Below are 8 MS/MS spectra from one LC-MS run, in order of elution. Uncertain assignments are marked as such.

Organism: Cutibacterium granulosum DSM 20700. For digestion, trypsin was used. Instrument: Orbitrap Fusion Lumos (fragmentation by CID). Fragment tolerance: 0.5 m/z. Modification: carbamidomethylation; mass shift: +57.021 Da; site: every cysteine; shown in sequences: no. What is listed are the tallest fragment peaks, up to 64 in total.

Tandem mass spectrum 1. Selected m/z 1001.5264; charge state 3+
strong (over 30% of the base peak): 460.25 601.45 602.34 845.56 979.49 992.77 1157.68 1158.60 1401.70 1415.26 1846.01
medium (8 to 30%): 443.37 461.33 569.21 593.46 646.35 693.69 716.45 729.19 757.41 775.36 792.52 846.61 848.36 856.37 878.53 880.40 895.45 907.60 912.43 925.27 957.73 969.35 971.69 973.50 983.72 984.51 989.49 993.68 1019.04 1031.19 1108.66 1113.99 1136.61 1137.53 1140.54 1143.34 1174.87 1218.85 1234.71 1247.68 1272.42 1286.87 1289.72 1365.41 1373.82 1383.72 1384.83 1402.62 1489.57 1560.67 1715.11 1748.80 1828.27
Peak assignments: none
Interpretation: none found
Measured neutral mass: 3001.557 Da

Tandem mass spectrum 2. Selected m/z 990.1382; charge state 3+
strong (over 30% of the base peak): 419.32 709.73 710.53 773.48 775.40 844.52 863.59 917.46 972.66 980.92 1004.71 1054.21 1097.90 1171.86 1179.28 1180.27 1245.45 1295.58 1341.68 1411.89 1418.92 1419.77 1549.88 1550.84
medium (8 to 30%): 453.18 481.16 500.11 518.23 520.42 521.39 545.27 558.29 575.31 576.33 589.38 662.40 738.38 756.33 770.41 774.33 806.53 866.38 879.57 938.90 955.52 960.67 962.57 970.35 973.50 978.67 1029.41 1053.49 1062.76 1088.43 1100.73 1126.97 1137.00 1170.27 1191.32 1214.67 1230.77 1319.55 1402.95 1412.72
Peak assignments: 545.27 [y5] | 773.48 [y7 +PM] | 844.52 [y8 +A] | 1419.77 [y13] | 710.53 [y13++] | 1004.71 [y19++] | 1054.21 [y20++ +V] | 1179.28 [y22++ +YS] | 1295.58 [y24++ +TM] | 1062.76 [b20++] | 955.52 [y9-H2O] | 1170.27 [y22-H2O++] | 756.33 [b7-H2O] | 1029.41 [b10-H2O] | 1053.49 [b20-H2O++] | 1097.90 [y21++ or b21++]
Interpretation: SSGFTMYSVSGHVAHPGQ(+0.98)YEAPMGVTLR via the M+1 peak
Probability correct: 0.90
Other possibilities: none
PTMs: deamidation on Q18
From protein: NADH-quinone oxidoreductase subunit F (H641_05903, U1FA80)
Measured neutral mass: 2967.393 Da (M+1 peak)
Residues the ladder does not order: S1-F4, T5-M6, Y7-S8, S10-H15, P16-E20, P22-M23, G24-R28

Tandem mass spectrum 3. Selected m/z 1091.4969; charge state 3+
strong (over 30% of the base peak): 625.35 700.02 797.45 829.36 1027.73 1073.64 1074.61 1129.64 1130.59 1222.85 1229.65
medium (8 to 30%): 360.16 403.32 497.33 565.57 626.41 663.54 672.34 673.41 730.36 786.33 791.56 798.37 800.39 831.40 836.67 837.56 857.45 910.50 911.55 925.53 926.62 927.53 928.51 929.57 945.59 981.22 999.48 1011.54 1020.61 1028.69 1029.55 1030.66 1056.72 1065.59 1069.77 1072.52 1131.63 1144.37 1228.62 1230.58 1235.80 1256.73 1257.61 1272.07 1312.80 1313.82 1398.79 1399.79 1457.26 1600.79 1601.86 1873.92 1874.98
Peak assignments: 360.16 [y3 +GQR] | 497.33 [y4 +H] | 625.35 [y6 +GA] | 797.45 [y8 +GD] | 1073.64 [y10 +FQ(+0.98)] | 1130.59 [y11 +G] | 1229.65 [y12 +V] | 1399.79 [y14 +GL] | 673.41 [y21+++] | 1065.59 [y22++ +L] | 1222.85 [y25++ +SIN] | 1272.07 [y26++ +V] | 730.36 [b7] | 829.36 [b8 +V] | 1029.55 [b10 +SI] | 1256.73 [b12 +NL] | 1600.79 [b16] | 1873.92 [b19 +TGD] | 1457.26 [b30++] | 403.32 [b4-H2O] | 1011.54 [b10-H2O] | 928.51 [b19-H2O++] | 626.41 [y6 isotope] | 798.37 [y8 isotope] | 1030.66 [b10 isotope] | 1131.63 [y11 isotope] | 1230.58 [y12 isotope] | 1601.86 [b16 isotope] | 1874.98 [b19 isotope]
Interpretation: SMTTGDHVSINLSAADTGDGLVGFQ(+0.98)GDGAHGQR
Probability correct: 0.40
Other possibilities: SMTTGDHVSIN(+0.98)LSAADTGDGLVGFQGDGAHGQR 0.25
Localization is not certain.
Measured neutral mass: 3271.469 Da

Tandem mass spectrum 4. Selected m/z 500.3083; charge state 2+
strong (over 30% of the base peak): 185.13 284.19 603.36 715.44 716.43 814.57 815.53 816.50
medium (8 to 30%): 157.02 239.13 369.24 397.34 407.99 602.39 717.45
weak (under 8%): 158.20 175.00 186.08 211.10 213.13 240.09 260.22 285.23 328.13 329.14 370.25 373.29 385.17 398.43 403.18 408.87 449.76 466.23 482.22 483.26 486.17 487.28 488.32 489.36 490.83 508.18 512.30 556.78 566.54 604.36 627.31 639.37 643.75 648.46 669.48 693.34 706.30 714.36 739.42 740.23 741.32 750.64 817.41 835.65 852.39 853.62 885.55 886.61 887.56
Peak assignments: 260.22 [y2 +LK] | 373.29 [y3 +L] | 488.32 [y4 +N(+0.98)] | 603.36 [y5 +D] | 716.43 [y6 +I] | 815.53 [y7 +V] | 886.61 [y8 +A] | 185.13 [b2 +LA] | 284.19 [b3 +V] | 397.34 [b4 +I] | 512.30 [b5 +D] | 627.31 [b6 +N(+0.98)] | 853.62 [b8 +LL] | 835.65 [b8-H2O] | 157.02 [a2] | 369.24 [a4] | 398.43 [b4 isotope] | 489.36 [y4 isotope] | 604.36 [y5 isotope] | 717.45 [y6 isotope] | 816.50 [y7 isotope] | 887.56 [y8 isotope]
Interpretation: LAVIDN(+0.98)LLK
Probability correct: 0.99
Other possibilities: none
PTMs: deamidation on N6
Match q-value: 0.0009
From protein: Phosphoglycerate kinase (pgk, U1F9C7)
Measured neutral mass: 998.602 Da
Residues the ladder does not order: none

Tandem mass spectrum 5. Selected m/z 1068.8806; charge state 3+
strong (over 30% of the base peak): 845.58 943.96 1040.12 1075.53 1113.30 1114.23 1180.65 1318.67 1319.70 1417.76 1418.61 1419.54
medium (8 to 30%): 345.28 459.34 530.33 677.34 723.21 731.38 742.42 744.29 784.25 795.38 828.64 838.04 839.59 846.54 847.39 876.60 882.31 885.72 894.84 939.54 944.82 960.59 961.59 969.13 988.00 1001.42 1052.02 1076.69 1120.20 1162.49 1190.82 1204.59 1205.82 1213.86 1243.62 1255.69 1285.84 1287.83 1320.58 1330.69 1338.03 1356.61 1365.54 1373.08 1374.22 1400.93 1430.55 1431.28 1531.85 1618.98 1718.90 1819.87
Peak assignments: 345.28 [y3 +PTK] | 459.34 [y4 +N] | 530.33 [y5 +A] | 677.34 [y6 +F] | 845.58 [y8 +PA] | 960.59 [y9 +D] | 1075.53 [y10 +D] | 1204.59 [y11 +E] | 1318.67 [y12 +N] | 1417.76 [y13 +V] | 1718.90 [y16 +TSL] | 1819.87 [y17 +T] | 988.00 [y27+++] | 744.29 [b13++] | 838.04 [b15++ +TS] | 894.84 [b16++ +L] | 943.96 [b17++ +V] | 1001.42 [b18++ +N] | 1180.65 [b21++ +EDD] | 731.38 [y7-NH3] | 885.72 [b16-H2O++] | 1114.23 [b20-H2O++] | 1255.69 [b23-H2O++] | 846.54 [y8 isotope] | 961.59 [y9 isotope] | 1076.69 [y10 isotope] | 1418.61 [y13 isotope]
Interpretation: N(+0.98)KLPDRDFVSLVTTSLVNEDDPAFANPTK
Probability correct: 0.85
Other possibilities: none
PTMs: deamidation on N1
From protein: Carbamate kinase (L860_04520, A0A9X5LVC3)
Measured neutral mass: 3203.620 Da
Residues the ladder does not order: N1-K2, L3-V12, T14-S15, P22-A23, P27-K29

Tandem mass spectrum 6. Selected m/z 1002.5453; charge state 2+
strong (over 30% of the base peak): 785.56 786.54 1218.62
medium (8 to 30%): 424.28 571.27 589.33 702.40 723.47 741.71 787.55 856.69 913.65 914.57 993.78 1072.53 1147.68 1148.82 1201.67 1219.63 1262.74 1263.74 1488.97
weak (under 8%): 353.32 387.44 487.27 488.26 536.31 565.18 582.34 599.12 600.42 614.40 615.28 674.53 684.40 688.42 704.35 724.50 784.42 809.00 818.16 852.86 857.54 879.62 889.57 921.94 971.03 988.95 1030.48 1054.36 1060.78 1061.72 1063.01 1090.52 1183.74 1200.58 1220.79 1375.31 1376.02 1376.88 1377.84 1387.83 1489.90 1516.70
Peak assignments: 387.44 [y3 +VLR] | 488.26 [y4 +T] | 785.56 [y7 +PSL] | 913.65 [y8 +Q] | 1060.78 [y9 +F] | 1147.68 [y10 +S] | 1262.74 [y11 +D] | 1488.97 [y13 +LL] | 856.69 [b9] | 1090.52 [b11 +SF] | 1218.62 [b12 +Q] | 723.47 [b8-H2O] | 1072.53 [b11-H2O] | 1200.58 [b12-H2O] | 1201.67 [b12-NH3] | 487.27 [a6] | 600.42 [a7] | 786.54 [y7 isotope] | 857.54 [b9 isotope] | 1061.72 [y9 isotope] | 1148.82 [y10 isotope] | 1219.63 [b12 isotope] | 1489.90 [y13 isotope]
Interpretation: LAGSGELLDSFQPSLTVLR via the M+1 peak
Probability correct: 0.98
Other possibilities: none
PTMs: none
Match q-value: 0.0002
From protein: HigA family addiction module antidote protein (H641_09643, U1F7U3)
Measured neutral mass: 2003.076 Da (M+1 peak)
Residues the ladder does not order: L1-E6, P13-L15, V17-R19

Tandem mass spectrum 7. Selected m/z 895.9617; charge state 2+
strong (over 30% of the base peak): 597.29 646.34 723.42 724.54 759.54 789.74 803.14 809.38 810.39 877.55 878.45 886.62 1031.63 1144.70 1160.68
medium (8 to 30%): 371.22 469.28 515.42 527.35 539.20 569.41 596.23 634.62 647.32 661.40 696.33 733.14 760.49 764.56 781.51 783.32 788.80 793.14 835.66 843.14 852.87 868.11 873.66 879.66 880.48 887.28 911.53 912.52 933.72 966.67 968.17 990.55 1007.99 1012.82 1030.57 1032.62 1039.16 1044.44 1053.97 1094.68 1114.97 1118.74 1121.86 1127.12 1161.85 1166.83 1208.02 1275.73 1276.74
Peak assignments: 646.34 [y6] | 759.54 [y7 +L] | 1030.57 [y10 +GTL] | 760.49 [b7] | 1031.63 [b10 +GTL] | 1144.70 [b11 +L] | 886.62 [precursor-H2O++] | 1032.62 [b10 isotope]
Interpretation: MLTGDELGTLLGDDALR via the M+1 peak
Probability correct: 0.30
Other possibilities: none
Measured neutral mass: 1789.909 Da (M+1 peak)

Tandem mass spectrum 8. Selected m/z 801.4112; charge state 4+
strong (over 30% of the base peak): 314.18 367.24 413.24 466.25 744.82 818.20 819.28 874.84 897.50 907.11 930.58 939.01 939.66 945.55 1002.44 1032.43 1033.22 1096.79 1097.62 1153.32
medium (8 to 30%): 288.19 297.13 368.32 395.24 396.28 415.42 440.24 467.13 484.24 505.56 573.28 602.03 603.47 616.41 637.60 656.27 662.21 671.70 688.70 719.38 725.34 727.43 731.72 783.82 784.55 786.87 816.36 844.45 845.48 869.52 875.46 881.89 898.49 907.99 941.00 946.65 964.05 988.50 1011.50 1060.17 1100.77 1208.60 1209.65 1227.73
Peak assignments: 440.24 [y3 +HRK] | 725.34 [y6 +VGE] | 818.20 [y14++] | 874.84 [y15++ +L] | 939.01 [y16++ +E] | 988.50 [y17++ +V] | 1032.43 [y18++ +S] | 688.70 [y18+++] | 1096.79 [y19++ +E] | 1153.32 [y20++ +L] | 1209.65 [y21++ +L] | 314.18 [b3 +EAL] | 413.24 [b4 +V] | 484.24 [b5 +A] | 897.50 [b10] | 395.24 [b4-H2O] | 466.25 [b5-H2O] | 1208.60 [b13-H2O] | 784.55 [b16++ or b9] | 898.49 [b10 isotope]
Interpretation: EALVAGGGELLESVELFDVYAGEQVGEHRK via the M+1 peak
Probability correct: 0.98
Other possibilities: none
PTMs: none
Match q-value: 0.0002
From protein: Phenylalanine--tRNA ligase beta subunit (pheT, U1GEQ8)
Measured neutral mass: 3201.616 Da (M+1 peak)
Residues the ladder does not order: E1-L3, G6-E9, F17-Q24, V25-E27, H28-K30